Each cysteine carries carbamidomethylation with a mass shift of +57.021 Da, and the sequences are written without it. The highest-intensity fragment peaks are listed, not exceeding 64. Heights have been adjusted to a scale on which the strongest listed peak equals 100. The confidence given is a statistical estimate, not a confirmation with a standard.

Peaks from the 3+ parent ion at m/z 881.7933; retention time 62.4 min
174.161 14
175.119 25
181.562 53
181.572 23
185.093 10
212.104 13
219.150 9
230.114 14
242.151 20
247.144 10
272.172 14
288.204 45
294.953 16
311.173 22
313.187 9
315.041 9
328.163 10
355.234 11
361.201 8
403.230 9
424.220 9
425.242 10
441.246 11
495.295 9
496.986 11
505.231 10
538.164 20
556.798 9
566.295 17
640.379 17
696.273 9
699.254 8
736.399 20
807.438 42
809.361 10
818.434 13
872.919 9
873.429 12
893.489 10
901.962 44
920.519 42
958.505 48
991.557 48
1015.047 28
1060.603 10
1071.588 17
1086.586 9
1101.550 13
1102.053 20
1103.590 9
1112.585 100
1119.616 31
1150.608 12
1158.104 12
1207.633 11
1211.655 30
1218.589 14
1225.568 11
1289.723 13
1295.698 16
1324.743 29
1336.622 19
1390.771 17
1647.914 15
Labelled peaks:
175.12  y_1+
288.20  y_2+
403.23  y_3+
566.30  y_4+
736.40  y_5+
807.44  y_6+
920.52  y_7+
991.56  y_8+
1119.62  y_9+
1289.72  y_10+
1390.77  y_11+
1647.91  y_14+
1101.55  y_19++
1158.10  y_20++
1207.63  y_21++
230.11  b_2+
212.10  b_2-H2O+
311.17  b_3-H2O+
425.24  b_4-NH3+
495.30  b_5-H2O+
1336.62  b_13-H2O+
313.19  internal QAL
355.23  internal LAK[+42.0106]
1102.05  y_19++ iso1
Leading candidate: QTVLAEGCHGSLTK[+42.0106]QALAK[+42.0106]YDLR
Reliability: fairly high, 90%
PTMs: acetylation on K14 and acetylation on K19
Molecular formula: C114H187N33O37S
Theoretical neutral mass: 2642.3486 Da
Precursor error: +3.6 ppm
Cleavages seen: 15 of 22
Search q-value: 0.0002
Protein match: Probable electron transfer flavoprotein-ubiquinone oxidoreductase, mitochondrial (CIR2, Q08822)
Organism: Saccharomyces cerevisiae
Order not fixed by the main ion series: Q1-T2, A5-H9, G10-L12

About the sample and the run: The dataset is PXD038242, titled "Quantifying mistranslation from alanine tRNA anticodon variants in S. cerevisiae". Sample origin: Saccharomyces cerevisiae. The sample: material: cells; medium: medium lacking leucine and uracil. Proteins were cut into peptides with trypsin. The peptide ions were fragmented by HCD; the mass spectrometer was Orbitrap Eclipse.